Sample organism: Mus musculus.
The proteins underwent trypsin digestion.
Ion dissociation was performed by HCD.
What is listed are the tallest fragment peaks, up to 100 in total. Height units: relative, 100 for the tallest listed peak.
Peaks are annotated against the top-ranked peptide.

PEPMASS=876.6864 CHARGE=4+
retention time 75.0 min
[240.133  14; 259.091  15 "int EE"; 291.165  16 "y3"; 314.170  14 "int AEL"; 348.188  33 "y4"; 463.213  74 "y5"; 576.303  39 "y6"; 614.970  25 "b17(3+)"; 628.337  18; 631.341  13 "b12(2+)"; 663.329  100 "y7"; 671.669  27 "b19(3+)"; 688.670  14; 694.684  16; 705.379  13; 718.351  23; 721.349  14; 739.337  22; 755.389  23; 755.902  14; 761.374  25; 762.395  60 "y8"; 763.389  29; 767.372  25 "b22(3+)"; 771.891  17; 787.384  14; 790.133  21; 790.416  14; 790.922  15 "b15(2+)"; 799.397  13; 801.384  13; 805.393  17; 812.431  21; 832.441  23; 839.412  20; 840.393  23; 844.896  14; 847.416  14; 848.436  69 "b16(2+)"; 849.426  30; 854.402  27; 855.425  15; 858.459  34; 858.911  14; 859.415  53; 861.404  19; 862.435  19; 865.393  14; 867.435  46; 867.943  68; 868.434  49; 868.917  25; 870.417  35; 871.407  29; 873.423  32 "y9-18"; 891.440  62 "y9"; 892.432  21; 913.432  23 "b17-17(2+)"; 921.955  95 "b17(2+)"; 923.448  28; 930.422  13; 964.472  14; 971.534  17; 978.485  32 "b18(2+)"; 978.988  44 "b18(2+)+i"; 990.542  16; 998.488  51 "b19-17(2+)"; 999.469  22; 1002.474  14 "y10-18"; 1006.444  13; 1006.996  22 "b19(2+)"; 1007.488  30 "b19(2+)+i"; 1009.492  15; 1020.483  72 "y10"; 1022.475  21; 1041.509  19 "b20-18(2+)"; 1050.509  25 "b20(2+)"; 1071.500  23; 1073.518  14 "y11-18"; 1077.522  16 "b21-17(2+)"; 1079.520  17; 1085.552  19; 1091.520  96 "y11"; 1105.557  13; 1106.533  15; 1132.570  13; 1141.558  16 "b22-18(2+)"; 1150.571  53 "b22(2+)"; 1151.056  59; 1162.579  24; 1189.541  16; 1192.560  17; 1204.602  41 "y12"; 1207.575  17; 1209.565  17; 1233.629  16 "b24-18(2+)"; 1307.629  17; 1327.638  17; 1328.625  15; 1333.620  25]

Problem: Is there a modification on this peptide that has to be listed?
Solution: Yes, oxidation on M17 and deamidation on N30.

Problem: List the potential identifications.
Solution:
- TIGTKPVAHIDQFTADM[Oxidation]LGSAELAEEVSLN[Deamidated]GSGK (98%)

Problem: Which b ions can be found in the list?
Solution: b12, b15, b16, b17, b18, b19, b20 and b22.